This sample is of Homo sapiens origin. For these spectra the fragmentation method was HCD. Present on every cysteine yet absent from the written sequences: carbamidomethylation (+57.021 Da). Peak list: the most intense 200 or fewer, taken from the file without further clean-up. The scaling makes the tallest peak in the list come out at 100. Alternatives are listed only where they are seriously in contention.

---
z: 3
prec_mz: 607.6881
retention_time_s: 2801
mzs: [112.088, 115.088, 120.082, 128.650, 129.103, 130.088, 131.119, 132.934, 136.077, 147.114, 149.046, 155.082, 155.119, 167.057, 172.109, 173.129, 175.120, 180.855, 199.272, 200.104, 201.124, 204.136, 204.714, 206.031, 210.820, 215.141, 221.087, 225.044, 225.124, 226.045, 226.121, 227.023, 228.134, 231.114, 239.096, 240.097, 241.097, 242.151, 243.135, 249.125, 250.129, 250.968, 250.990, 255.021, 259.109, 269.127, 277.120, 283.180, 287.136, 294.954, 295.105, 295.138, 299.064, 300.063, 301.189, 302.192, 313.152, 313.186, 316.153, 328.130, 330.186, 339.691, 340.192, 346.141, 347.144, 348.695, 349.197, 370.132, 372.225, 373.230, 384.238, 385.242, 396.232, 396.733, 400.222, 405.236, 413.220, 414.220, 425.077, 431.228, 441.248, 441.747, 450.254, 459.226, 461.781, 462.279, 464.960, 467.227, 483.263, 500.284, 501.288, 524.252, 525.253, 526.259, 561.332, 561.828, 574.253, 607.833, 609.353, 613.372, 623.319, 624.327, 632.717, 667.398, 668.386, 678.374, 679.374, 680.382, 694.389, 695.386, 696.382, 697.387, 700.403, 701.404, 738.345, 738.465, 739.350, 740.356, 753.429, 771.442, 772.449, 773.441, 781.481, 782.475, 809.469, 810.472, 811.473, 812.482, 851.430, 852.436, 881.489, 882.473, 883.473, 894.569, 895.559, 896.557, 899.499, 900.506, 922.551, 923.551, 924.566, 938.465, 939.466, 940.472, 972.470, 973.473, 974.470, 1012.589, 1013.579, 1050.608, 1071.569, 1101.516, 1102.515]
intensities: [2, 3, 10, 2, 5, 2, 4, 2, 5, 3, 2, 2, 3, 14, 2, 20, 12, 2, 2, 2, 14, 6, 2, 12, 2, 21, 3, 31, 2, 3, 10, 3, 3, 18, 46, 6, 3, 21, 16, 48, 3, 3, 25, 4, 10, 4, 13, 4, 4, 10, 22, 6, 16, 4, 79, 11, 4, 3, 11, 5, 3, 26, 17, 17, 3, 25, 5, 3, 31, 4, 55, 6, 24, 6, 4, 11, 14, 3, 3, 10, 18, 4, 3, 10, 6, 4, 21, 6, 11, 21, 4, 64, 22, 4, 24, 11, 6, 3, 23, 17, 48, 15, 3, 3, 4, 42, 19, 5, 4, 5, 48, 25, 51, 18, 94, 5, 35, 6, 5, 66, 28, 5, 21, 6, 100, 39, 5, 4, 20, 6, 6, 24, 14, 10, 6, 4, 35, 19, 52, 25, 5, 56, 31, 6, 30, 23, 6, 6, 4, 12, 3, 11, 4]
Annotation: 147.114 y1 +K | 204.136 y2 +G | 301.189 y3 +P | 372.225 y4 +A | 500.284 y5 +Q | 613.372 y6 +L | 700.403 y7 +S | 771.442 y8 +A | 899.499 y9 +Q | 450.254 y9(2+) | 1012.589 y10 +L | 384.238 b3 +RVQ | 609.353 b5 +PQ | 696.382 b6 +S | 348.695 b6(2+) | 809.469 b7 +L | 405.236 b7(2+) | 922.551 b8 +L | 461.781 b8(2+) | 1050.608 b9 +Q | 561.332 b10(2+) +A | 129.103 y1-18 | 130.088 y1-17 | 283.180 y3-18 | 483.263 y5-17 | 753.429 y8-18 | 881.489 y9-18 | 882.473 y9-17 | 441.248 y9-18(2+) | 678.374 b6-18 | 339.691 b6-18(2+) | 396.232 b7-18(2+) | 668.386 a6 | 155.082 internal-PG | 172.109 internal-QA-28 | 173.129 internal-SL-28 | 200.104 internal-QA | 201.124 internal-SL | 226.121 internal-QP | 228.134 internal-VQ | 242.151 internal-LQ | 269.127 internal-QAS-18 | 287.136 internal-QAS | 313.152 internal-PQS | 313.186 internal-LQA | 400.222 internal-LQAS | 112.088 imm. R-17 | 302.192 y3+i | 340.192 b6-18(2+)+i | 349.197 b6(2+)+i | 373.230 y4+i | 385.242 b3+i | 396.733 b7-18(2+)+i | 441.747 y9-18(2+)+i | 462.279 b8(2+)+i | 501.288 y5+i | 679.374 b6-18+i | 680.382 b6-18+2i | 697.387 b6+i | 701.404 y7+i | 772.449 y8+i | 810.472 b7+i | 811.473 b7+2i | 812.482 b7+3i | 883.473 y9-17+i | 900.506 y9+i | 923.551 b8+i
Suggested sequence: RVQPQSLLQASLQAPGK (confidence 0.99)
Modified residues: none
Chemical formula: C79H137N25O24
Theoretical neutral mass: 1820.0268 Da
Intensity explained: 52%
Bonds covered: 13 of 16
Source protein: Protein STPG3 (STPG3, Q8N7X2)
Residues: 211-227
Taxon: Homo sapiens
Order taken from the database: R1-Q3, P4-Q5